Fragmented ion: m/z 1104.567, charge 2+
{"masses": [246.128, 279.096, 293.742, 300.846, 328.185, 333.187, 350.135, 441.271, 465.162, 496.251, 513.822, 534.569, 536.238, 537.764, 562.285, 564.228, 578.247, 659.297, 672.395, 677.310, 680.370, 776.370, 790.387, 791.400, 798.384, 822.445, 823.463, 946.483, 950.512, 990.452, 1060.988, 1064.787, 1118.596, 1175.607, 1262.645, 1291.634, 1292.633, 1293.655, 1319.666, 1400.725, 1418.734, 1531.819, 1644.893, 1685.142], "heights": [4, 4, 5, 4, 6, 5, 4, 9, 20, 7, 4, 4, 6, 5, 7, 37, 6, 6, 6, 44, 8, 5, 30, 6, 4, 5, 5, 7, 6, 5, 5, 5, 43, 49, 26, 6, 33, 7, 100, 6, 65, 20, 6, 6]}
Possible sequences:
  DAYDVLIVGSGPAGAAAAIYSAR	99%
PTMs: none | Chemical formula: C98H154N26O32 | Theoretical neutral mass: 2207.1222 Da | Matched intensity: 80% | Cleavages seen: 14 of 22 | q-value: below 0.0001 | Source protein: Alkyl hydroperoxide reductase subunit F (ahpF, P35340) | Protein's organism: Escherichia coli | Observed mass: 2207.119 Da | Stretches of unproven order: D1-Y3, P12-A13, G14-A15, A18-I19, S21-R23
Annotated peaks: 279.096 -> int YD, 328.185 -> int DVL, 333.187 -> y3, 350.135 -> b3, 441.271 -> int DVLI, 465.162 -> b4, 496.251 -> y4, 536.238 -> a5, 564.228 -> b5, 659.297 -> b6-H2O, 677.310 -> b6, 680.370 -> y6, 790.387 -> b7, 822.445 -> y8, 946.483 -> b9, 950.512 -> y10, 1118.596 -> y12, 1175.607 -> y13, 1262.645 -> y14, 1319.666 -> y15, 1400.725 -> y16-H2O, 1418.734 -> y16, 1531.819 -> y17, 1644.893 -> y18

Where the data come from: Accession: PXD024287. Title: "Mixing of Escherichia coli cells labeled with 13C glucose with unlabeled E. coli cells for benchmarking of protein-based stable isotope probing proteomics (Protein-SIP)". The sample material stems from Escherichia coli. Experimental condition: strain: K-12; material: cell pellet; medium: M9 minimal medium with glucose. Proteins were cut into peptides with trypsin. The instrument in this experiment was Q Exactive Plus; ions were fragmented by HCD.